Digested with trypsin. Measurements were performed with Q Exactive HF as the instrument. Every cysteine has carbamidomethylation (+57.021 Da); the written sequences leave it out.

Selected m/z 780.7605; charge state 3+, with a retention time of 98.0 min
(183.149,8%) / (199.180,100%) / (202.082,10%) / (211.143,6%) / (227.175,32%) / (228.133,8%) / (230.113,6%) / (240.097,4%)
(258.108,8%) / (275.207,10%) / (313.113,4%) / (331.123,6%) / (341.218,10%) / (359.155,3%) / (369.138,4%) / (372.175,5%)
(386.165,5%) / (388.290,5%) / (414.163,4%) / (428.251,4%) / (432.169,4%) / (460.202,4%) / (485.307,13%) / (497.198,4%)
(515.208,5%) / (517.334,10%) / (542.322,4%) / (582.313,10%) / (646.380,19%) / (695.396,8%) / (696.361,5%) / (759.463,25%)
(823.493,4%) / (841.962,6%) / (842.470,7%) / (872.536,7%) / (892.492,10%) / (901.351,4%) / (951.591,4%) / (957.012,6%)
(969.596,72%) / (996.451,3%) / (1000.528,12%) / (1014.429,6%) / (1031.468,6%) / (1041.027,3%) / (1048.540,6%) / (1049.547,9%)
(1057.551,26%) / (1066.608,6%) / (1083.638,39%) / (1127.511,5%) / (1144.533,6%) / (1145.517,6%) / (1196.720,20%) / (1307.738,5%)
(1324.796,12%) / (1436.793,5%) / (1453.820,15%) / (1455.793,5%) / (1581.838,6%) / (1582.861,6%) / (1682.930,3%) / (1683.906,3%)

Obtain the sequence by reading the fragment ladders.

Taking the precursor at m/z 780.7605 with its charge of 3+, we get a neutral mass of 2339.260 Da.

y-ion ladder, read starting at the C-terminus, from H2O plus a proton (19.018):
y2 275.207: +256.189 = perhaps K + K
y3 388.290: +113.083 = L/I
y4 517.334: +129.044 = E
y5 646.380: +129.046 = E
y6 759.463: +113.083 = L/I
y7 872.536: +113.073 = L/I
y8 969.596: +97.060 = P
y9 1083.638: +114.042 = N
y10 1196.720: +113.082 = L/I
y11 1324.796: +128.076 = Q
y12 1453.820: +129.024 = E
y14 1682.930: +229.110 = maybe Q + T; order not shown
Remainder from the last y ion to MH+: 657.34 = an unassigned stretch

b series | from N-terminus | start H+ (1.007):
b2 227.175: +226.168 = perhaps L/I + L/I
b3 341.218: +114.043 = N
b4 428.251: +87.033 = S
b 1144.533: +716.282 = an unassigned stretch

From b 428.251, y 1682.930 and the neutral mass: 230.09 = maybe E + T, or M + V; order not shown

The steps fix (226.168 Da)NS(230.09 Da)(229.110 Da)EQLNPLLEEL(256.189 Da), where a mass stands for residues that they leave open. Leu and Ile weigh the same, so both are written L.

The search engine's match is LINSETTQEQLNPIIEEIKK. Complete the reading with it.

226.168 = LI (calculated 226.168)
230.09 = ET (calculated 230.090)
229.110 = TQ (calculated 229.106)
256.189 = KK (calculated 256.190)
Total: 2339.258 Da calculated, 2339.260 Da from the precursor.

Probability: 0.99
Fragment assignments: y2 = 275.207, y3 = 388.290, y4 = 517.334, y5 = 646.380, y6 = 759.463, y7 = 872.536, y8 = 969.596, y8^2+ = 485.307, y9 = 1083.638, y9^2+ = 542.322, y10 = 1196.720, y11 = 1324.796, y12 = 1453.820, y14 = 1682.930, y14^2+ = 841.962, y15^2+ = 892.492, y16^2+ = 957.012, y17^2+ = 1000.528, y18^2+ = 1057.551, b2 = 227.175, b3 = 341.218, b4 = 428.251, b10 = 1144.533, y8-H2O = 951.591, y9-NH3 = 1066.608, y11-NH3 = 1307.738, y12-NH3 = 1436.793, y18-H2O^2+ = 1048.540, b10-NH3 = 1127.511, a2 = 199.180, int. PI-CO = 183.149, int. NS = 202.082, int. PI = 211.143, int. IN = 228.133, int. TQ = 230.113, int. QE-H2O = 240.097, int. QE = 258.108, int. NSE-H2O = 313.113, int. NSE = 331.123, int. TQE = 359.155, int. IEE = 372.175, int. QEQ = 386.165, int. NSET = 432.169, int. ETTQ = 460.202, int. PIIEE = 582.313, int. PIIEEI = 695.396, y14^2+ isotope = 842.470